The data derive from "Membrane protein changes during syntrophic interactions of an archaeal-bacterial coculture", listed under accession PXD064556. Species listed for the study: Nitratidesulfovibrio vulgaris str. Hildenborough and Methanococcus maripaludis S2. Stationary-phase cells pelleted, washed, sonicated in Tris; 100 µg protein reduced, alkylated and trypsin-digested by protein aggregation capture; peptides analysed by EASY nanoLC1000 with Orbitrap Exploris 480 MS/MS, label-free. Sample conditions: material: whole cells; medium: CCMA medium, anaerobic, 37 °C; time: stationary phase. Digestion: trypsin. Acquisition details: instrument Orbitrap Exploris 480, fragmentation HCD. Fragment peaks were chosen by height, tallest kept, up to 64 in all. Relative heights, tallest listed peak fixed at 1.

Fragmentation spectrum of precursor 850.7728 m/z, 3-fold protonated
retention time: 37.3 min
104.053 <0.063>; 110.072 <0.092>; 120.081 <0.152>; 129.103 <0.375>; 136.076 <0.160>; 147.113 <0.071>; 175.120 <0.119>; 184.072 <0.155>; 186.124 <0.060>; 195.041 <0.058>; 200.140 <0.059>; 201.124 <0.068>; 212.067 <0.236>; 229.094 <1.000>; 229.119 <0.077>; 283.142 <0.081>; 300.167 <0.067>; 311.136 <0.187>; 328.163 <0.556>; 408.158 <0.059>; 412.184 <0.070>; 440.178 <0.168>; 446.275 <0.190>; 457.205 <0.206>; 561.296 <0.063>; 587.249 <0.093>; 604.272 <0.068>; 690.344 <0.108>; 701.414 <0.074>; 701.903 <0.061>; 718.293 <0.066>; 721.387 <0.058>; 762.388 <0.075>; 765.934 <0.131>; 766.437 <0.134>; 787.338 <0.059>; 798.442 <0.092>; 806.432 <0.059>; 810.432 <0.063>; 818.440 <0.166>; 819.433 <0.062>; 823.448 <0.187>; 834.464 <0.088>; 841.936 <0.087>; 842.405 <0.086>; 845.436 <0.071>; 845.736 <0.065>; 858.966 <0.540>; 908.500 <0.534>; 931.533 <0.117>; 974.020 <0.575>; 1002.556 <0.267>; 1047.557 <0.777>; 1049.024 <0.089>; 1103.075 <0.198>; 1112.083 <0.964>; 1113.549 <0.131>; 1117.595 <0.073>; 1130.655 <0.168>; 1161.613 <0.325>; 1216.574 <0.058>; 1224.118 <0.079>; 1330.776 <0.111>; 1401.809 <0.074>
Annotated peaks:
  175.12 y1
  446.28 y4
  561.30 y5
  690.34 y6
  818.44 y7
  931.53 y8
  1002.56 y9
  1130.66 y10
  1330.78 y12
  1401.81 y13
  701.41 y13 2+
  765.93 y14 2+
  823.45 y15 2+
  858.97 y16 2+
  908.50 y17 2+
  974.02 y18 2+
  1047.56 y19 2+
  1112.08 y20 2+
  1161.61 y21 2+
  229.09 b2
  328.16 b3
  457.21 b4
  604.27 b5
  1103.08 y20-H2O 2+
  212.07 b2-NH3
  311.14 b3-NH3
  440.18 b4-NH3
  587.25 b5-NH3
  718.29 b6-NH3
  300.17 a3
  200.14 int(KA)
  201.12 int(SL)
  229.12 int(VE)
  408.16 int(EFM)
  104.05 imm(M)
  120.08 imm(F)
  766.44 y14 2+ 13C
Proposed sequence: NNVEFMVADEASLKALKEDLASR, confident, 99%
Modified residues: none
Precursor error: +6.7 ppm
Backbone bonds with an ion: 18 of 22
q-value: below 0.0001
Source protein: Sulfite reductase, dissimilatory-type subunit beta (dsvB, P45575)
Location: 99-121
Organism: Nitratidesulfovibrio vulgaris
Neutral mass: 2549.297 Da